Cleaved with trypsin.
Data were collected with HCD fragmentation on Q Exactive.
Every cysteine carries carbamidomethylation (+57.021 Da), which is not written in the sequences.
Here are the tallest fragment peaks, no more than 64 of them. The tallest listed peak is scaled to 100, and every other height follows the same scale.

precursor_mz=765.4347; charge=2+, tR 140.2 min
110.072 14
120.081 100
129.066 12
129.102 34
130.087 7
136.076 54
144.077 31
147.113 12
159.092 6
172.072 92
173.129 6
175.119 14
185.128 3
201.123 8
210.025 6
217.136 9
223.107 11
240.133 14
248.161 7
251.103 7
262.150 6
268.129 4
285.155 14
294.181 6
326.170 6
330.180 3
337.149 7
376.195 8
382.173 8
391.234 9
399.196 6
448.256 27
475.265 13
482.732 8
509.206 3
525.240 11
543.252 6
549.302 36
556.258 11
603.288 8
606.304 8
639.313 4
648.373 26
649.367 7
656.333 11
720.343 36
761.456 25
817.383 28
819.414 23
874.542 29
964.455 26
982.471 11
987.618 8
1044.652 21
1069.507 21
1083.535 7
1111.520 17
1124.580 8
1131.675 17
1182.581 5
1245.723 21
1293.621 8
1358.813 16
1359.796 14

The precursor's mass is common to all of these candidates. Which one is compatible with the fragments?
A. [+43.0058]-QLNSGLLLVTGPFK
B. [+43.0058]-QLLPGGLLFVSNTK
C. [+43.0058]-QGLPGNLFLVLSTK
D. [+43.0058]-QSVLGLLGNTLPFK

A fits best. The b and y ions that match come to 18 for A, 6 for B, 4 for C and 5 for D.

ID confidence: probable, 90%
Fragment matches:
120.08 → immonium F
172.07 → b1+
549.30 → y5+
129.10 → y1-H2O+
144.08 → a1+
874.54 → y8+
448.26 → y4+
648.37 → y6+
761.46 → y7+
1245.72 → y12+
1044.65 → y10+
1131.68 → y11+
1358.81 → y13+
285.16 → b2+
147.11 → y1+
525.24 → b5-H2O+
656.33 → b6+
391.23 → y3+
987.62 → y9+
382.17 → b3-NH3+
201.12 → int. VT
130.09 → y1-NH3+
543.25 → b5+
399.20 → b3+
173.13 → int. VT-CO
294.18 → y2+
268.13 → b2-NH3+
639.31 → b6-NH3+